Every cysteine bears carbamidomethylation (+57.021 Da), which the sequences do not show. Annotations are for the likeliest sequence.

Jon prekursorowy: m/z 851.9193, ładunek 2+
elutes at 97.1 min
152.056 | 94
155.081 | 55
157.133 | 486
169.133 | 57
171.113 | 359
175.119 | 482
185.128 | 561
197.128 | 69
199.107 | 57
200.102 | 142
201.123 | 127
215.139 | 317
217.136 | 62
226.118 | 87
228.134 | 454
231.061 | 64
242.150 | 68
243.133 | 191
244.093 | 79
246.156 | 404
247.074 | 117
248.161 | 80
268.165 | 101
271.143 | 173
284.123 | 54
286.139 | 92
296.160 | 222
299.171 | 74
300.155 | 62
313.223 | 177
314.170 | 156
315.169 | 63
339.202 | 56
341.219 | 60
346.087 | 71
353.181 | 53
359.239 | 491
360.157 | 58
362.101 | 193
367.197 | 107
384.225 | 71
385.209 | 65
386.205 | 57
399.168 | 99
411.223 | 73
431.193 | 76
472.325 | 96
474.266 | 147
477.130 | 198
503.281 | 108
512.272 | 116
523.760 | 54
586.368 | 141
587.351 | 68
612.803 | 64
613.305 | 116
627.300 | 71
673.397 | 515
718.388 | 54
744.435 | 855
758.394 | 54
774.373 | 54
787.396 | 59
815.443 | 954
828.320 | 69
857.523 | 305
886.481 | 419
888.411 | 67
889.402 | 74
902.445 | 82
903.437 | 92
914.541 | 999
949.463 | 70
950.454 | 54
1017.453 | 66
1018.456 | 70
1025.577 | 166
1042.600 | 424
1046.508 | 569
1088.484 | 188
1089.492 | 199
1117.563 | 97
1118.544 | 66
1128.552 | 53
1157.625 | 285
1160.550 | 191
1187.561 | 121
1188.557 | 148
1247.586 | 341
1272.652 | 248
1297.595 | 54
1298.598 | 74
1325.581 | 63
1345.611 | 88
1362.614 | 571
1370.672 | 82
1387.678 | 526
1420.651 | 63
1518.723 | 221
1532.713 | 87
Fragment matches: {"y1": 175.119, "y2": 246.156, "y3": 359.239, "y4": 474.266, "y5": 587.351, "y6": 718.388, "y7": 815.443, "y8": 886.481, "y9": 1046.508, "y9^2": 523.760, "y10": 1160.550, "y11": 1247.586, "y12": 1362.614, "y14": 1532.713, "b2": 171.113, "b3": 228.134, "b4": 341.219, "a4": 313.223, "internal GID": 286.139, "internal DLA": 300.155, "internal MLD": 360.157, "internal VGID": 385.209}
Likeliest peptide: AVGIDSNCAPMLDLAR
Reliability: 0.99
Modifications: only the fixed ones
Formula: C70H119N21O24S2
Explained intensity: 34%
Bond coverage: 14 of 15
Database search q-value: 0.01
Protein: beta-N-acetylhexosaminidase (SPO2502, Q5LQI8)
Residues: 112-127
Taxon: Ruegeria pomeroyi
Neutral mass: 1701.824 Da
Looks chimeric with: ALMDDDQGLASNLIAR/2 at m/z 851.92, with b2 185.128, b4 431.193, y4 472.325, y5 586.368, y6 673.397, y7 744.435, y8 857.523, y9 914.541, y10 1042.600, y11 1157.625, y12 1272.652, y13 1387.678, y14 1518.723

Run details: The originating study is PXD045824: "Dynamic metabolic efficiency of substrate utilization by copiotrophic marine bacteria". Species in the dataset: Alteromonas macleodii and Ruegeria pomeroyi DSS-3. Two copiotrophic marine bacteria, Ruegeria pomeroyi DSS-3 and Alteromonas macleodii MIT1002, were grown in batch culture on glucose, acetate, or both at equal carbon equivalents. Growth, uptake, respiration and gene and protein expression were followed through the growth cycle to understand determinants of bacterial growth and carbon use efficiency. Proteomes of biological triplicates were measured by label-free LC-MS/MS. Sample details: strain: DSS-3; material: cells; medium: glucose + acetate. Protein digestion was performed with trypsin. Tandem mass spectra were obtained on Orbitrap Fusion.